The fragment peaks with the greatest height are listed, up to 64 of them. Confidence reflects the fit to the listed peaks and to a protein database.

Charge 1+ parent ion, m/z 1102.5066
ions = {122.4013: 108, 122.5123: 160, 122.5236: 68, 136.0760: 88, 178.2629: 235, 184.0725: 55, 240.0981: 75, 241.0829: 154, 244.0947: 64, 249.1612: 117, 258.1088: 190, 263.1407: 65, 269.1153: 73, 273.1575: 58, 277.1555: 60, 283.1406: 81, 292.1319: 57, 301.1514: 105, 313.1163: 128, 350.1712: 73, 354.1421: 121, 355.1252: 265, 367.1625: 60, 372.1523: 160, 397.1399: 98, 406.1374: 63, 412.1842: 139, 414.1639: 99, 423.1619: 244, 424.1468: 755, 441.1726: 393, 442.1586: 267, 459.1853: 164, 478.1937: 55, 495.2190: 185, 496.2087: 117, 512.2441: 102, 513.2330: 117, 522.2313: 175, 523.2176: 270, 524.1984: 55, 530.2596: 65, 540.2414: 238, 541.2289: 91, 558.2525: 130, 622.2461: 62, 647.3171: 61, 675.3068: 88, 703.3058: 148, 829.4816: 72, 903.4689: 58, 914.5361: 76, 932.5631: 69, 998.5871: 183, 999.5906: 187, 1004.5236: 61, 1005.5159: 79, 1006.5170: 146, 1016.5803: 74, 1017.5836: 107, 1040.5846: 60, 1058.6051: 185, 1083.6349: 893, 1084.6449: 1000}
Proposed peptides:
  QENSVYLSY (confident)
Modifications: none; Formula: C49H71N11O18; Calculated monoisotopic mass: 1101.4979 Da; Intensity explained: 20%; Cleavages seen: 5 of 8; Protein match: Intraflagellar transport protein 74 homolog (IFT74, Q96LB3); Residues the ladder does not order: Q1-E2, Y6-L7, S8-Y9
Ion assignments:
y2 269.1153
b2 258.1088
b3 372.1523
b4 459.1853
b5 558.2525
b4-H2O 441.1726
b4-NH3 442.1586
b5-H2O 540.2414
b5-NH3 541.2289
b6-H2O 703.3058
a5 530.2596
imm Y 136.0760

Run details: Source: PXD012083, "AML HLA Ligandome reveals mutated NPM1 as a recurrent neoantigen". The biological source of the sample is Homo sapiens. Conditions of this sample: clinical group: acute myeloid leukemia; extract: HLA-bound peptides (immunoprecipitation). Sample preparation did not include digestion with a protease. The fragmentation method was HCD.